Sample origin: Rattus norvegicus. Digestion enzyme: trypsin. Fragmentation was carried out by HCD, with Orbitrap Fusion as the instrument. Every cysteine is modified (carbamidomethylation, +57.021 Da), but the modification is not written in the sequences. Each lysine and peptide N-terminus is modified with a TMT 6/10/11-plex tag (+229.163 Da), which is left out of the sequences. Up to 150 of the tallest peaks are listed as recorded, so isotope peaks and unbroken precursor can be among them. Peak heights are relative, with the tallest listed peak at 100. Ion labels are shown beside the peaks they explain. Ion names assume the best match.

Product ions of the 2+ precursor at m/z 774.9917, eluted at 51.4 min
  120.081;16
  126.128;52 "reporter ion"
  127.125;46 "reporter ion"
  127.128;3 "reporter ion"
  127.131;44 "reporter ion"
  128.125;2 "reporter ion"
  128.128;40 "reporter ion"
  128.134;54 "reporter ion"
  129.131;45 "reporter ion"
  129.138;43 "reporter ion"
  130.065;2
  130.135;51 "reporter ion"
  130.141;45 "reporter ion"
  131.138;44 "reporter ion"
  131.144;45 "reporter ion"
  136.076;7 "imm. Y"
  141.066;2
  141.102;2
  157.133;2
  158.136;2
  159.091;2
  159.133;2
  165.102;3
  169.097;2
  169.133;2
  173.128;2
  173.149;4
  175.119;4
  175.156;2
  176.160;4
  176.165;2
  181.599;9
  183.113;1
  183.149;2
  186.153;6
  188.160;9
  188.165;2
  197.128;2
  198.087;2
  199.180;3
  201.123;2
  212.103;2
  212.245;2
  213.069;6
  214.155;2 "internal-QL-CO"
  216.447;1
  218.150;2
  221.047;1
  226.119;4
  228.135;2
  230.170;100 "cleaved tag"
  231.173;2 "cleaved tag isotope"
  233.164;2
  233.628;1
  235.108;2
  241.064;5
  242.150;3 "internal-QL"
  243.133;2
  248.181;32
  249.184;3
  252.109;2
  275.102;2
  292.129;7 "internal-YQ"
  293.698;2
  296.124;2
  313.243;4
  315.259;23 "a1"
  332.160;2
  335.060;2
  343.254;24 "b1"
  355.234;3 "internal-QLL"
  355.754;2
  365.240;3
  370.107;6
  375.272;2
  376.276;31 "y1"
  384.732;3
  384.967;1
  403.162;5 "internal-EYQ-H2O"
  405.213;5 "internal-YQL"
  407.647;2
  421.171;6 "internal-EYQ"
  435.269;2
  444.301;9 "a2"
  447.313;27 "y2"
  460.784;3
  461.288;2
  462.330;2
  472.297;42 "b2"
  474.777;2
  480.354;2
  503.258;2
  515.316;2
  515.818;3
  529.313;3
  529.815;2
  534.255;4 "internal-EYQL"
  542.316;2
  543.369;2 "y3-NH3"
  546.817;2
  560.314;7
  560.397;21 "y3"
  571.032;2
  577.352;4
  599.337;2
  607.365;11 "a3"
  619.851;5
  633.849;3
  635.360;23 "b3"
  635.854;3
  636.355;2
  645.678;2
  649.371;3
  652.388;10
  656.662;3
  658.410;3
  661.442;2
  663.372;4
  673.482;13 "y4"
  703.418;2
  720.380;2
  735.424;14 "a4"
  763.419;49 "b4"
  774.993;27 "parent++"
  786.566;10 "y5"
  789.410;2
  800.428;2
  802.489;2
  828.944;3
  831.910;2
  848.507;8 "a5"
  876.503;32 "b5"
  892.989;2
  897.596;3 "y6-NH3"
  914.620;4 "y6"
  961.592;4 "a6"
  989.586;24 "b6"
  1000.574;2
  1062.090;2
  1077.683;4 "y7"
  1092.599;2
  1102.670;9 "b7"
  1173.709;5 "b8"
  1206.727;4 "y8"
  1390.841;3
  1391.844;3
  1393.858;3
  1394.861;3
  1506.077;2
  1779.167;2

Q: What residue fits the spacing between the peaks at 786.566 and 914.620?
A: The difference is 128.054, which corresponds to glutamine (Q), residue mass 128.059.

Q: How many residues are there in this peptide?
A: 9 residues long.

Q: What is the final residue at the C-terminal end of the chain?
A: Lysine [K].

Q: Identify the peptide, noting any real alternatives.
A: LEYQLLLAK
Probability correct: 99%